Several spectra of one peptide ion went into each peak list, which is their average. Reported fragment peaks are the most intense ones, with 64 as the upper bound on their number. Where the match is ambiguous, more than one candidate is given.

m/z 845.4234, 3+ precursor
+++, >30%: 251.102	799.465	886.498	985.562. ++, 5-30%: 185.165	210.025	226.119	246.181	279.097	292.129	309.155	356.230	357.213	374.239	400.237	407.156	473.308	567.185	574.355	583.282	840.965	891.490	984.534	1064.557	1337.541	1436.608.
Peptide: DYQC(+57.02)SVTPRDDVIVSPQTVQVK (firm)
Theoretical neutral mass: 2533.2483 Da
Cleavages seen: 14 of 21
Protein's organism: Escherichia coli
Residues the ladder does not order: D1-Y2, S5-V6, P8-D11, P16-Q17, V21-K22
Fragment assignments:
internal-PQ	226.119
y2	246.181
a2	251.102
b2	279.097
internal-YQ	292.129
y3-18	356.230
y3-17	357.213
y3	374.239
y7^2+	400.237
b3	407.156
y4	473.308
b4	567.185
y5	574.355
internal-PRDDV	583.282
y7	799.465
y15^2+	840.965
y8	886.498
y16^2+	891.490
y18^2+	984.534
y9	985.562
y19^2+	1064.557
b11	1337.541
b12	1436.608

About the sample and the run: The biological source of the sample is Escherichia coli. Precursors were fragmented using HCD.